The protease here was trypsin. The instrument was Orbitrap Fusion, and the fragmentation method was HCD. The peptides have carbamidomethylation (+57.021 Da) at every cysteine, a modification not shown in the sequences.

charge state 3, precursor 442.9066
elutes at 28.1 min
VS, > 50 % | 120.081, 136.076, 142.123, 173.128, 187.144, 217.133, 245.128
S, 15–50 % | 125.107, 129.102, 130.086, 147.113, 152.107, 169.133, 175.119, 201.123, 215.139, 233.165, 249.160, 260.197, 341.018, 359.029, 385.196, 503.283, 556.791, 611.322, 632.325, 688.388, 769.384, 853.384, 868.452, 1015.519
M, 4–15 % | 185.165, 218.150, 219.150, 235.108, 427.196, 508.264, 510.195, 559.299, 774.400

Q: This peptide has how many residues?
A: The peptide is 11 residues long.

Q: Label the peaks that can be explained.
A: y1 at 147.113; y2 at 260.197; y4 at 503.283; y5 at 632.325; y6 at 769.384; y6 2+ at 385.196; y7 at 868.452; y8 at 1015.519; y8 2+ at 508.264; y9 2+ at 556.791; b2 at 215.139; y1-H2O at 129.102; y1-NH3 at 130.086; a2 at 187.144; internal HENE at 510.195; imm F at 120.081

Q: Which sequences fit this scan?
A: LTPFVHENELK
Estimated probability: 99%
Close rivals: none in contention

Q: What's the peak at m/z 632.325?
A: m/z 632.325: y5, the last 5 residues (ENELK), charge 1+.

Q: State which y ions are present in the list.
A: y1, y2, y4, y5, y6, y7, y8 and y9.

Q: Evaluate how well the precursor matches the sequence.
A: The m/z calculates to 442.9066, so the error is 0.0 ppm.